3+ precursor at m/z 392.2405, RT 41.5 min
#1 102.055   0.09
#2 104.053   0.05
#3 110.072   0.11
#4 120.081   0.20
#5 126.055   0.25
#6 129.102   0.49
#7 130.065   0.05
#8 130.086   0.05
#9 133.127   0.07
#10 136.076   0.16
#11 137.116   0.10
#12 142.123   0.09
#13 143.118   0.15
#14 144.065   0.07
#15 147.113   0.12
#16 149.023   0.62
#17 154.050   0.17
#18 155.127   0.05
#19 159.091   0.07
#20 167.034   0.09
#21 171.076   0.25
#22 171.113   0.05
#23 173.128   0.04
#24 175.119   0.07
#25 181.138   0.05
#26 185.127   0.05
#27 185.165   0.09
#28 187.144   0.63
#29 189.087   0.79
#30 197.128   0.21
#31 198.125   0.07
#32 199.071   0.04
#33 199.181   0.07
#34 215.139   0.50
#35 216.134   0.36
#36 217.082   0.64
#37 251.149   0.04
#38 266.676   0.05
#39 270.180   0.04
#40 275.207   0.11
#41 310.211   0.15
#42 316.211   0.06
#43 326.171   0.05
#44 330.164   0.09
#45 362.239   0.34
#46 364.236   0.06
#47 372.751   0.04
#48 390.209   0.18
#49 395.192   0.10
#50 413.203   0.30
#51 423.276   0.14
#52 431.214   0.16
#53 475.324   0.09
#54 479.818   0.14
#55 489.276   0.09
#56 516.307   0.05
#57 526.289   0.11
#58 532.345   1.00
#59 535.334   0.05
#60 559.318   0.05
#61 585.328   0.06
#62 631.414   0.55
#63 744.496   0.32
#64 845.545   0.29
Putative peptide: SEITLVGISKK
Confidence in the match: very high, 99%
Other candidates: n/a
Modifications: none; Elemental formula: C52H95N13O17; Calculated monoisotopic mass: 1173.6969 Da; Precursor error: +2.4 ppm; Cleavages seen: 9 of 10; Residues the ladder does not order: S1-E2
Ion assignments:
102.055  imm. E
129.102  y1-18
130.086  y1-17
143.118  int. GI-28
147.113  y1
171.113  int. GI
187.144  int. IT-28
189.087  a2
197.128  int. IT-18
198.125  int. SK-18
199.071  b2-18
215.139  int. IT
216.134  int. SK
217.082  b2
266.676  y5^2
270.180  int. LVG
275.207  y2
316.211  y6^2
330.164  b3
362.239  y3
364.236  y7-17^2
372.751  y7^2
413.203  b4-18
423.276  y8^2
431.214  b4
475.324  y4
479.818  y9^2
526.289  b5-18
532.345  y5
535.334  y10-18^2
631.414  y6
744.496  y7
845.545  y8

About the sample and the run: Source species: Homo sapiens. Digested with trypsin. Fragmentation type: HCD.